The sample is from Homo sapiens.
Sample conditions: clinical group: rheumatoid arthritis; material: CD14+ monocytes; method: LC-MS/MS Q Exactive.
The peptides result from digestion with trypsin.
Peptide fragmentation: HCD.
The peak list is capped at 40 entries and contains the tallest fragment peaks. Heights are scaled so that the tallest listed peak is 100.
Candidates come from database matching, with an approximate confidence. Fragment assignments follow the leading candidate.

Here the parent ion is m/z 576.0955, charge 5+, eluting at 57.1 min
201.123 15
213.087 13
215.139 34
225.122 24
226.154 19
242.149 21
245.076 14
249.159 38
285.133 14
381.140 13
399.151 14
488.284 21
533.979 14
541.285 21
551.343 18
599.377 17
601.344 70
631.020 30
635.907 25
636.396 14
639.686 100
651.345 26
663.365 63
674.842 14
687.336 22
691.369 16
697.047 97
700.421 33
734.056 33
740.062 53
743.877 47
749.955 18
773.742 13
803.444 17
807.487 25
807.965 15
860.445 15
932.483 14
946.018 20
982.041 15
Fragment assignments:
mz,ion
551.343,y9++
533.979,y13+++
601.344,y15+++ +AM
639.686,y16+++ +D
663.365,y17+++ +A
697.047,y18+++ +T
740.062,y19+++ +E
773.742,y20+++ +T
225.122,b2-H2O
215.139,a2
201.123,internal-SL
245.076,internal-ED
Hits: {"ELEDATETADAMNREVSSLKNKLRR": "highly likely"}
Molecular formula: C117H202N38O44S
Precursor error: -1.6 ppm
Backbone bonds with an ion: 8 of 24
Protein match: Myosin-9 (MYH9, P35579)
Location: 1899-1923
Organism: Homo sapiens
Order taken from the database: E1-A5, A11-M12, N13-V16, S17-R25